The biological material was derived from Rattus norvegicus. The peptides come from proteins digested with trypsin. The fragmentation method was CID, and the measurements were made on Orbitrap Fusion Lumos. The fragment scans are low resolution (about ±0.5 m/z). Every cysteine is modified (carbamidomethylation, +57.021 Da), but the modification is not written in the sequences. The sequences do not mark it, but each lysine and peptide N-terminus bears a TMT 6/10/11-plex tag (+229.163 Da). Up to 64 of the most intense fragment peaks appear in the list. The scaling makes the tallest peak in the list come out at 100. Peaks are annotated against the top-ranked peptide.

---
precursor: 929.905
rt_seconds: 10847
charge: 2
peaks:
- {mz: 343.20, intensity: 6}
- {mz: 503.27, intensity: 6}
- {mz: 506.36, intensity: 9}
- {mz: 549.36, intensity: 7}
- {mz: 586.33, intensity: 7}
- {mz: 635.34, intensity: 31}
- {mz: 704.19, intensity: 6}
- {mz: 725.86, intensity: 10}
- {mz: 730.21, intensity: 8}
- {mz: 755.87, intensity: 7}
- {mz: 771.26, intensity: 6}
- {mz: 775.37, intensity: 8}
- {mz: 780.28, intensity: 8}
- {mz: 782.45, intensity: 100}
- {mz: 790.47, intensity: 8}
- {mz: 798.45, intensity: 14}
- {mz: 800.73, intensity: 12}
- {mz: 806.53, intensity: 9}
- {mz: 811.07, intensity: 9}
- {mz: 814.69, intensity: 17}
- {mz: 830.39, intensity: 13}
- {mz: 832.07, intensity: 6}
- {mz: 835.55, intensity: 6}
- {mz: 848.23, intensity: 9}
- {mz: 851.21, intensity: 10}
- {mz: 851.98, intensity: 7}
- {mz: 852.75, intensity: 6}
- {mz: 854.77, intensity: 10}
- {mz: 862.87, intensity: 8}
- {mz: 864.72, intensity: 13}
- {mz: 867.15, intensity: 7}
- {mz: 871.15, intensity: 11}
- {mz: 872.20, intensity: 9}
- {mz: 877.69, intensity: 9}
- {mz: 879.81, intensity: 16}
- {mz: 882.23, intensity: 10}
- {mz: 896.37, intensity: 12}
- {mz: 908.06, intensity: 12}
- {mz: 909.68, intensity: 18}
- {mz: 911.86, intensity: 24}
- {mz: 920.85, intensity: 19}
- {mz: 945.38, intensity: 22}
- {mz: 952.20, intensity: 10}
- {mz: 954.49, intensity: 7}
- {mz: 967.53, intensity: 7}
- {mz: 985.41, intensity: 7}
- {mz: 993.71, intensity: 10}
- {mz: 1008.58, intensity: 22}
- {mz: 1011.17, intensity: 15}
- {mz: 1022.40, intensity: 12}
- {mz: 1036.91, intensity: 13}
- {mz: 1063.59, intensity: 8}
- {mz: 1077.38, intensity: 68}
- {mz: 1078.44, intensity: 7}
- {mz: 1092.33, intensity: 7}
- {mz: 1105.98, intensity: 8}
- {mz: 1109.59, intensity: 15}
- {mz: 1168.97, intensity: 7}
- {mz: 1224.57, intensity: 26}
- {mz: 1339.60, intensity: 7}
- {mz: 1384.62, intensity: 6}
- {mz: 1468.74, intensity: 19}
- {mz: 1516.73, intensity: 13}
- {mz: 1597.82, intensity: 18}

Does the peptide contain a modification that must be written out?
None to report.

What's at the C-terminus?
Asparagine, symbol N.

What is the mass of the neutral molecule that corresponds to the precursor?
Computed: 1857.795 Da. Method: (m/z − 1.00728) × 2.

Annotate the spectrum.
851.21: y7
1077.38: y9 +PE
1516.73: y12 +YEF
343.20: b1 +I
506.36: b2 +Y
782.45: b4 +EF
1008.58: b6 +PE
1109.59: b7 +T
1339.60: b9 +DD
1468.74: b10 +E
1597.82: b11 +E
503.27: y4-17
635.34: y5 or b3
1224.57: y10 or b8
920.85: p-18^2
1078.44: y9 M+1

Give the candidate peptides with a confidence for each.
IYEFPETDDEEEN, 99%

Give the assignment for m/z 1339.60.
The peak at m/z 1339.60 is b9: the first 9 residues (IYEFPETDD), charge 1+.

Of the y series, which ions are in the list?
y7, y9 and y12.

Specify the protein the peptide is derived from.
Septin-7 (Septin7, Q9WVC0), residues 221 to 233; number of other genes with the same peptide: 5.